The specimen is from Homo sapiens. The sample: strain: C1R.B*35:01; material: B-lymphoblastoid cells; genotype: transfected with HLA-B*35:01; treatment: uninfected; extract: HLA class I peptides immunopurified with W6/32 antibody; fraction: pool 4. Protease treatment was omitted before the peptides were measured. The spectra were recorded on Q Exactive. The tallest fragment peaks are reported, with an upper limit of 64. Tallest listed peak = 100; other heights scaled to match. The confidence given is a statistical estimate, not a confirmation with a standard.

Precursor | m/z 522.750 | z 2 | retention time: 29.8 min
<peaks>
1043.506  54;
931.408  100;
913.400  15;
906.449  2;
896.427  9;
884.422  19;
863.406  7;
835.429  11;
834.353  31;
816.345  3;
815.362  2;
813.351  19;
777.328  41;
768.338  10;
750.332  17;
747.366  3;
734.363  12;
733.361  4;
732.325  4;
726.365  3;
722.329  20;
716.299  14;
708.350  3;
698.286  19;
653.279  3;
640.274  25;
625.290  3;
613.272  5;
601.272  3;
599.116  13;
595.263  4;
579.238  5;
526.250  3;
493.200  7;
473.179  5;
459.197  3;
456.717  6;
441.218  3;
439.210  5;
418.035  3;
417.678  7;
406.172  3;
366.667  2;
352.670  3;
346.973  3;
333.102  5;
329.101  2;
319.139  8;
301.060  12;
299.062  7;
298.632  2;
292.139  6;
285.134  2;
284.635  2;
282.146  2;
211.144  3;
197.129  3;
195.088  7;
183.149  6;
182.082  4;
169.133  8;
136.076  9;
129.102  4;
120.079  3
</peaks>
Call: LPGHFSSHY
Conf.: 0.99
Share of listed intensity explained: 48%; Measured neutral mass: 1043.485 Da
Assigned peaks: 120.08 [immonium F], 136.08 [immonium Y], 182.08 [y1], 183.15 [a2], 195.09 [internal GH], 211.14 [b2], 285.13 [internal HF], 292.14 [internal PGH], 319.14 [y2], 406.17 [y3], 417.68 [y7++], 439.21 [internal PGHF], 459.20 [internal HFSS], 493.20 [y4], 613.27 [internal PGHFSS], 640.27 [y5], 708.35 [b7-H2O], 726.37 [b7], 777.33 [y6], 816.35 [y7-H2O], 834.35 [y7], 863.41 [b8], 913.40 [y8-H2O], 931.41 [y8]